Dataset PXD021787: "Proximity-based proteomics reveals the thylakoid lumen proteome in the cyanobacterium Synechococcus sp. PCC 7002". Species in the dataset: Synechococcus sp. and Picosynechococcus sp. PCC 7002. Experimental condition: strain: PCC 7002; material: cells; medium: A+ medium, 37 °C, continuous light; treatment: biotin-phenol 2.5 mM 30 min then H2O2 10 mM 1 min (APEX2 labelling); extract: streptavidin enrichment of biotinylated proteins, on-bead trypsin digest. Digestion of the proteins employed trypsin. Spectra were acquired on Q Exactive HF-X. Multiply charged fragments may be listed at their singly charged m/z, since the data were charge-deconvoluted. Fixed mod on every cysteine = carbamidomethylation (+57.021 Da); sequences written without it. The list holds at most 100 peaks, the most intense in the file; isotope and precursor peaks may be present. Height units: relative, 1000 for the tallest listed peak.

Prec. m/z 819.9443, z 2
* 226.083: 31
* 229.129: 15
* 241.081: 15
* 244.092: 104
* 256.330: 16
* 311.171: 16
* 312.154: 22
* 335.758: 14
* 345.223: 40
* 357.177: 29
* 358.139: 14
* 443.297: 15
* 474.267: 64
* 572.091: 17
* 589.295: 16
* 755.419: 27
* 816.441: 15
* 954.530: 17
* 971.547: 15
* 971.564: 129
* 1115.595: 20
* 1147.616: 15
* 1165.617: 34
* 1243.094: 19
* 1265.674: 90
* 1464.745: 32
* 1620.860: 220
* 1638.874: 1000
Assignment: ENLPVDLIRDEVAR (confidence 99%)
Formula: C70H119N21O24
Monoisotopic mass: 1637.8737 Da
Cleavages seen: 7 of 13
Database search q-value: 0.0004
Protein match: Phosphomethylpyrimidine synthase (thiC, B1XIG4)
Residues: 37-50
Annotated peaks:
- 226.08: b2-H2O
- 229.13: y2-NH3
- 244.09: b2
- 312.15: int(PVD)
- 345.22: y3
- 357.18: b3
- 474.27: y4
- 589.30: y5
- 755.42: y13++
- 954.53: y8-NH3
- 971.56: y8
- 1147.62: b10-H2O
- 1165.62: b10
- 1265.67: y11-NH3
- 1638.87: parent